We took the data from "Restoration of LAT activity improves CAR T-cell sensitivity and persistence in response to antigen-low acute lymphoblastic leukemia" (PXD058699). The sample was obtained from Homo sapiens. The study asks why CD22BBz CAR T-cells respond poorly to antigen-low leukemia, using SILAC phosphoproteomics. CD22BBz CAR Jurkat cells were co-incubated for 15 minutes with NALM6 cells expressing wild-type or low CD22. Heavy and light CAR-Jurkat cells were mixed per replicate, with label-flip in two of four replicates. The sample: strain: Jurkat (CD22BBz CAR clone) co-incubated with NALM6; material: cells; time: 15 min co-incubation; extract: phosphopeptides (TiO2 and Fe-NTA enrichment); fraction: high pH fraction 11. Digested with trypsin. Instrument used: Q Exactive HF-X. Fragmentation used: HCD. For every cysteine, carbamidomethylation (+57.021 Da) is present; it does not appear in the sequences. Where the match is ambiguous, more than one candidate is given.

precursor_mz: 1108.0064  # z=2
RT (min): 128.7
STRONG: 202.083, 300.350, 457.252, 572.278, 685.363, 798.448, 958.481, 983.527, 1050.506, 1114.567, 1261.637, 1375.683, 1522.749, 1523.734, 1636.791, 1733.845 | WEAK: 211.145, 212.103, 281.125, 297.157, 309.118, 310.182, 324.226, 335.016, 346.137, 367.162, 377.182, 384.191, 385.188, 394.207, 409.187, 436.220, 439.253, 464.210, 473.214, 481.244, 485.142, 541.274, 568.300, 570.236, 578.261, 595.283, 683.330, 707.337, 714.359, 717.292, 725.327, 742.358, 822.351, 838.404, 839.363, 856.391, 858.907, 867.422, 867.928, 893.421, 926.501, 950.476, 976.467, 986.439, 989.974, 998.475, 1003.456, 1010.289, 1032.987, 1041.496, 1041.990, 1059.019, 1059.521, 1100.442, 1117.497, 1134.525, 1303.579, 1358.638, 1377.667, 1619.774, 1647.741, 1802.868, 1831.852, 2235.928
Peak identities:
y2: 310.18
y3: 457.25
y4: 572.28
y5: 685.36
y6: 798.45
y7: 926.50
y8: 983.53
y9: 1114.57
y10: 1261.64
y11: 1375.68
y12: 1522.75
y13: 1636.79
y14: 1733.85
y14++: 867.42
b2: 202.08
y13-NH3: 1619.77
y14-NH3++: 858.91
y15-H3PO4: 1802.87
y16-H3PO4++: 958.48
b3-H2O: 297.16
b4-H3PO4: 384.19
b5-H3PO4: 481.24
b6-H3PO4: 595.28
b7-H3PO4: 742.36
b8-H3PO4: 856.39
b9-H3PO4: 1003.46
p-H3PO4++: 1059.02
PN internal: 212.10
FNF internal: 409.19
PNFN internal: 473.21
y14++ iso1: 867.93
p-H3PO4++ iso1: 1059.52
Call: SNIS[Phospho]PNFNFMGQLLDFER[Label:13C(6)]
Match confidence: confident
Matched intensity: 69%
Neutral mass: 2213.998 Da
Residues whose order the peaks leave open: S1-N2, I3-S4, E17-R18